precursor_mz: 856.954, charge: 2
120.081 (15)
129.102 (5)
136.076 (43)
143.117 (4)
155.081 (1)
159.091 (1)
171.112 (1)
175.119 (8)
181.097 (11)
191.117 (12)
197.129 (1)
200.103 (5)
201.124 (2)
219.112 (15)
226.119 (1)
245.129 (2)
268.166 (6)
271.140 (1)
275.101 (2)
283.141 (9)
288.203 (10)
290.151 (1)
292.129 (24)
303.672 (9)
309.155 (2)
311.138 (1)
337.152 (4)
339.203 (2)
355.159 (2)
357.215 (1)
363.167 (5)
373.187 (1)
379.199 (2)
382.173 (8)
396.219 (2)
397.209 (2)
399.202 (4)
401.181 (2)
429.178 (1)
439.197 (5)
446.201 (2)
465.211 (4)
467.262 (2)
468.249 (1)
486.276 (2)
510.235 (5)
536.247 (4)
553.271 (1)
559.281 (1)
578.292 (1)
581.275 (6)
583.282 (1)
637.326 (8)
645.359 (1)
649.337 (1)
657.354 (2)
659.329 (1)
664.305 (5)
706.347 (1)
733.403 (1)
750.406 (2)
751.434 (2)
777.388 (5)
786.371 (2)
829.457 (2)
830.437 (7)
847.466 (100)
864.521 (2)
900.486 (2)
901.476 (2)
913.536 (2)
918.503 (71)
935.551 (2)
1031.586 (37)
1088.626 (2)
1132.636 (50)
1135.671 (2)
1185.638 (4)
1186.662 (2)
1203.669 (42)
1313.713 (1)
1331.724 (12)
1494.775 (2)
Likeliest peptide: AFYQATLAPLGYELR 99%
Mods: none
Monoisotopic mass: 1711.8934 Da
Matched intensity: 84%
Backbone bonds with an ion: 11 of 14
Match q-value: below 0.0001
From protein: VOC family protein (IGS65_000360, A0AAX1K365)
Location: 17-31
Organism: Streptococcus mutans
Stretches of unproven order: A1-F2, G11-E13
Annotation: 175.119 y1+, 288.203 y2+, 637.326 y5+, 750.406 y6+, 847.466 y7+, 918.503 y8+, 1031.586 y9+, 1132.636 y10+, 1203.669 y11+, 1331.724 y12+, 1494.775 y13+, 219.112 b2+, 382.173 b3+, 510.235 b4+, 581.275 b5+, 829.457 y7-H2O+, 830.437 y7-NH3+, 900.486 y8-H2O+, 901.476 y8-NH3+, 1186.662 y11-NH3+, 1313.713 y12-H2O+, 657.354 y12-H2O++, 664.305 b6-H2O+, 777.388 b7-H2O+, 191.117 a2+, 143.117 internal LG-CO, 171.112 internal LG, 200.103 internal QA, 268.166 internal PLG, 283.141 internal FY-CO, 292.129 internal YQ, 311.138 internal FY, 339.203 internal APLG, 357.215 internal ATLA, 363.167 internal YQA, 439.197 internal FYQ, 120.081 immonium F, 136.076 immonium Y

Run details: organism=Streptococcus mutans serotype C. Protease for the digest: trypsin. Note that the instrument was Q Exactive HF.